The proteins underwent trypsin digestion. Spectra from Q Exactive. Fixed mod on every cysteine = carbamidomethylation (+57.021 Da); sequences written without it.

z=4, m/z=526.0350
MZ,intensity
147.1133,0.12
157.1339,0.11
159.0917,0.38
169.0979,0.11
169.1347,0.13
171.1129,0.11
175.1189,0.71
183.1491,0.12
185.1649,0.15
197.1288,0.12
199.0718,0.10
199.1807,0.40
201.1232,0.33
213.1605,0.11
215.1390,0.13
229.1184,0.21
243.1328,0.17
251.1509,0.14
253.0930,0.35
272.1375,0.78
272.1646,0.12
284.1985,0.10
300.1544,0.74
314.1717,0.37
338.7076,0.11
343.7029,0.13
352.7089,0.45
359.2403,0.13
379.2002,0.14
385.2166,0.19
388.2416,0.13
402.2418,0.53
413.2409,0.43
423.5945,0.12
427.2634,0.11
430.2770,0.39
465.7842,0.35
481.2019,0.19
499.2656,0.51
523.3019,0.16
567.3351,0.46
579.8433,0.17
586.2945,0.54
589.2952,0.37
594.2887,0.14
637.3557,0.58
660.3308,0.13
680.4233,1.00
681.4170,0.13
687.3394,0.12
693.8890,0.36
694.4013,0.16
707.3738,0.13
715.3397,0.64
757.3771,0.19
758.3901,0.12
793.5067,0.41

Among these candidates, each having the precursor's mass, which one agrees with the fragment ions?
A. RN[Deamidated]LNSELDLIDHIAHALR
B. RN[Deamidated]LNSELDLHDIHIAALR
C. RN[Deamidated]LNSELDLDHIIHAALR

C

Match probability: 0.90
Lower-ranked matches: RNLN[Deamidated]SELDLDHIIHAALR, probability 0.10
Fragment assignments (best match): {"y(1)": 175.12, "y(3)": 359.24, "y(4)": 430.28, "y(5)": 567.34, "y(6)": 680.42, "y(7)": 793.51, "y(8)²⁺": 465.78, "y(9)²⁺": 523.30, "y(10)²⁺": 579.84, "y(11)²⁺": 637.36, "y(12)²⁺": 693.89, "b(2)": 272.14, "b(3)": 385.22, "b(4)": 499.27, "b(5)": 586.29, "b(6)": 715.34, "a(6)": 687.34, "int. N[Deamidated]L-CO": 201.12, "int. EL-CO": 215.14, "int. N[Deamidated]L": 229.12, "int. EL": 243.13, "int. HI": 251.15, "int. DH": 253.09, "int. DLDH": 481.20}